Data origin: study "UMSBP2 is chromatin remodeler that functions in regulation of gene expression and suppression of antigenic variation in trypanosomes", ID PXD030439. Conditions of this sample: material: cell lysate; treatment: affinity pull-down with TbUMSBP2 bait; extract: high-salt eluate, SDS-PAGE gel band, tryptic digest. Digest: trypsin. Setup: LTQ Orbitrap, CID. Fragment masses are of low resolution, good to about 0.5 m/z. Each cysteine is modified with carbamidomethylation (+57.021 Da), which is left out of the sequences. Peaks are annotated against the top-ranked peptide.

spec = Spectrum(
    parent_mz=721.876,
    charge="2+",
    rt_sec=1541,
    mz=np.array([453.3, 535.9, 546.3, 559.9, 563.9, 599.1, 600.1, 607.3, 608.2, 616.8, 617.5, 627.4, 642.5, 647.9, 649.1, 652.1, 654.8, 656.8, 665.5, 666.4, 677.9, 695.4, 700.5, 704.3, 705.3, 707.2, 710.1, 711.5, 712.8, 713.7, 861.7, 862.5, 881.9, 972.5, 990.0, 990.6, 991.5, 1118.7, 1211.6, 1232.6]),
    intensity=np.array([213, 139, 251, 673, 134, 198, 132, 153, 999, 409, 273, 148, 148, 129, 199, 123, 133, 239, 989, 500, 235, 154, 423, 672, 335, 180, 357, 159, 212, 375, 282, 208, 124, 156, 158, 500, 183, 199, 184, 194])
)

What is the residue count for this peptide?
It contains 12 residues.

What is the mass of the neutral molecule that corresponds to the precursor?
Take the m/z, subtract 1.00728, multiply what remains by 2, and you get 1441.737 Da.

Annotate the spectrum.
y_11^2 = 665.5, y_9^2 = 559.9, y_8 = 990.6, y_10^2 = 616.8, y_7 = 861.7, y_5 = 546.3, b_4 = 453.3, prec-18^2 = 712.8, y_9 = 1118.7, y_10 = 1232.6, b_10 = 1211.6, y_8 M+1 = 991.5, b_6 = 711.5, y_8-18 = 972.5

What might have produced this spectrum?
LPNKEEWNSLGR - confident